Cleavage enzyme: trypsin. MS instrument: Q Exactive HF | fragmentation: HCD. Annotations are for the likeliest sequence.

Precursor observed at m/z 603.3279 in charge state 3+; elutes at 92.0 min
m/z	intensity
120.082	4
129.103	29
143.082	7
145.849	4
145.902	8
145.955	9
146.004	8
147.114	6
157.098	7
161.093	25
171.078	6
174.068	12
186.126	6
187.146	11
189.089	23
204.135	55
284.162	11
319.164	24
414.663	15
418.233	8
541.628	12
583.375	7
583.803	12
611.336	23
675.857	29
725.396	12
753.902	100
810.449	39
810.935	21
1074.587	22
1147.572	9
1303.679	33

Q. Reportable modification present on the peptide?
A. No, none to report.

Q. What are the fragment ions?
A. 147.11 = y1 +K; 204.14 = y2 +G; 319.16 = y3 +D; 418.23 = y4 +V; 1074.59 = y10; 611.34 = y11^2 +F; 675.86 = y12^2 +E; 725.40 = y13^2 +V; 753.90 = y14^2 +G; 810.45 = y15^2 +I; 189.09 = b2 +ST; 129.10 = y1-H2O; 186.13 = y2-H2O; 171.08 = b2-H2O; 284.16 = b3-H2O; 161.09 = a2; 157.10 = int GV; 120.08 = imm(F)

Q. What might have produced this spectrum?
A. STIGVEFATRSIQVDGK (prob. 0.99)

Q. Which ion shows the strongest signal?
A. m/z: 753.902 | Ion: y14^2 | Description: the last 14 residues (GVEFATRSIQVDGK), charge 2+

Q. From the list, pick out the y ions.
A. y1, y2, y3, y4, y10, y11, y12, y13, y14 and y15.

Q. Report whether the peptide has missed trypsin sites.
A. Cleavage did not occur after R10; the total is 1.

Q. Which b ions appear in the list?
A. b2.